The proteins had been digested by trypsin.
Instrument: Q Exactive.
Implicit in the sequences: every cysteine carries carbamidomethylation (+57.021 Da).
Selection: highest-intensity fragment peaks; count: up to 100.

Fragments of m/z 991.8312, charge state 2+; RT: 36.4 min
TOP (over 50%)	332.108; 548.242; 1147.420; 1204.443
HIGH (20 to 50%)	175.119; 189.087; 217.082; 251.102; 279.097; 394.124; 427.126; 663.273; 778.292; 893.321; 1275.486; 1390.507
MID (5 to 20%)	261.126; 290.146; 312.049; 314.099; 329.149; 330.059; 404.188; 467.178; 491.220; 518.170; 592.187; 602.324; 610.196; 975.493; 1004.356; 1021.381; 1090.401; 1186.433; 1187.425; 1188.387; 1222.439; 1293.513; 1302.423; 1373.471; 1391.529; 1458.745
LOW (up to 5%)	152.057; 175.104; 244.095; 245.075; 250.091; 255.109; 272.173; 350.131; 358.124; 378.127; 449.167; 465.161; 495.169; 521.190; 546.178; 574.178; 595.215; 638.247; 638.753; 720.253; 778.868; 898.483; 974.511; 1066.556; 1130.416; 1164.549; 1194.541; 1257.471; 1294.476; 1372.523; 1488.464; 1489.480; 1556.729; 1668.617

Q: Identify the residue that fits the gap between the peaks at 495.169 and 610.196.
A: Observed 115.027, residue mass 115.027, matched to aspartate (D).

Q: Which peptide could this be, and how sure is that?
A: SEDYDAGGS[Phospho]QDDDGSNDR (prob. 99%)

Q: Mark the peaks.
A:
175.12 y1
189.09 a2
217.08 b2
244.10 int QD
245.08 int ED
251.10 int DY-CO
279.10 int DY
290.15 y2
314.10 b3-H2O
332.11 b3
350.13 int YDA
394.12 int DYD
404.19 y3
465.16 int DYDA
467.18 a4
491.22 y4
495.17 b4
548.24 y5
592.19 b5-H2O
610.20 b5
638.25 y13-H3PO4^2
638.75 y13-H3PO4^2 13C
663.27 y6
720.25 b7-H2O
778.29 y7
893.32 y8
1004.36 y9-NH3
1021.38 y9
1090.40 y10-H3PO4
1147.42 y11-H3PO4
1188.39 y10
1204.44 y12-H3PO4
1275.49 y13-H3PO4
1302.42 y12
1373.47 y13
1390.51 y14-H3PO4
1488.46 y14
1489.48 y14 13C
1668.62 y16-H3PO4

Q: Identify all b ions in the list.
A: b2, b3, b4 and b5.